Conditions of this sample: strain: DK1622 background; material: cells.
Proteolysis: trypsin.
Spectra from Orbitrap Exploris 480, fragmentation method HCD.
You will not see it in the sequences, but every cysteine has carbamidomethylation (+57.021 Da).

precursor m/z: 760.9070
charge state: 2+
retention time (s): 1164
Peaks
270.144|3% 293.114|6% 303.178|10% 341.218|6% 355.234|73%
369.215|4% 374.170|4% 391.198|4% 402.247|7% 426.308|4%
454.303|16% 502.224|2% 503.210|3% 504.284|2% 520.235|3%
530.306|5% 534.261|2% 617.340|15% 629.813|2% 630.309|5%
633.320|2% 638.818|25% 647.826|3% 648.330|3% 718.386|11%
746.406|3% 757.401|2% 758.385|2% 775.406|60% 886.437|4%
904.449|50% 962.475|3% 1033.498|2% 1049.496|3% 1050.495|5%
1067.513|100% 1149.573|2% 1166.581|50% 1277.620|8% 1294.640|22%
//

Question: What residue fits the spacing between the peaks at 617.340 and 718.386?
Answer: The difference is 101.046, which corresponds to threonine (T), residue mass 101.048.

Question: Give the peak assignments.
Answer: 1067.51 = y9+, 355.23 = b3+, 775.41 = y7+, 1166.58 = y10+, 904.45 = y8+, 638.82 = y11-H2O++, 1294.64 = y11+, 454.30 = b4+, 617.34 = y5+, 718.39 = y6+, 303.18 = y2+, 1277.62 = y11-NH3+, 402.25 = y3+, 293.11 = int YE, 341.22 = int IQV, 530.31 = y4+, 1050.50 = y9-NH3+, 886.44 = y8-H2O+, 426.31 = a4+, 391.20 = int QVY, 374.17 = int GTSQ, 648.33 = y11++ isotope, 1049.50 = y9-H2O+, 647.83 = y11++, 746.41 = b6+, 758.39 = y7-NH3+, 757.40 = y7-H2O+, 504.28 = int IQVY, 534.26 = y9++

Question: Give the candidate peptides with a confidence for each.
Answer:
1) LIQVYEGTSQVQR [0.99]

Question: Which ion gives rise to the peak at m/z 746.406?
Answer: m/z 746.406 is labelled b6+, which refers to the first 6 residues (LIQVYE), charge 1+.

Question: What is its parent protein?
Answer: Acyl-CoA dehydrogenase (MXAN_5921, Q1CZW5), residues 374 to 386.

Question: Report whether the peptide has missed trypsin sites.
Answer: Zero.